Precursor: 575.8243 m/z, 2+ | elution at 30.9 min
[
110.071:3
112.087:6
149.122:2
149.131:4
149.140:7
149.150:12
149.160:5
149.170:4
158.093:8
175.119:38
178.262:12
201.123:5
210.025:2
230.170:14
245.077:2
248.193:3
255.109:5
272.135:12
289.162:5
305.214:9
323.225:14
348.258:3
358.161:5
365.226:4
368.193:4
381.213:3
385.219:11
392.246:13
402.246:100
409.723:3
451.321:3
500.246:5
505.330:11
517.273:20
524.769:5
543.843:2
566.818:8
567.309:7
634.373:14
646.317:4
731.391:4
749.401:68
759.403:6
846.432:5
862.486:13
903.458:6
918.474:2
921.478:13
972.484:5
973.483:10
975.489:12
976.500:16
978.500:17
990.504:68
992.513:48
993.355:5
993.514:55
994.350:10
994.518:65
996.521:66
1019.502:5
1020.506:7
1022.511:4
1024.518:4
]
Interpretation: (tmtpro)-SLEDLNR
How sure: almost certain
Also possible: none close
Mods: a TMTpro tag on the N-terminus
Calculated monoisotopic mass: 1149.6314 Da
Measured neutral mass: 1149.634 Da
Labelled peaks:
402.246: y(3)
749.401: b(4)
175.119: y(1)
517.273: y(4)
634.373: b(3)
392.246: b(1)
862.486: b(5)
272.135: y(2)-NH3
505.330: b(2)
385.219: y(3)-NH3
305.214: cleaved tag
158.093: y(1)-NH3
566.818: precursor-H2O²⁺
567.309: precursor-NH3²⁺
112.087: imm R-NH3
759.403: y(6)
358.161: internal LED
289.162: y(2)
500.246: y(4)-NH3
731.391: b(4)-H2O
646.317: y(5)

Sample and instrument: Taxonomy: Mus musculus. Sample conditions: material: heart. The peptides come from proteins digested with trypsin. Precursors were fragmented using HCD; instrument: Orbitrap Fusion Lumos.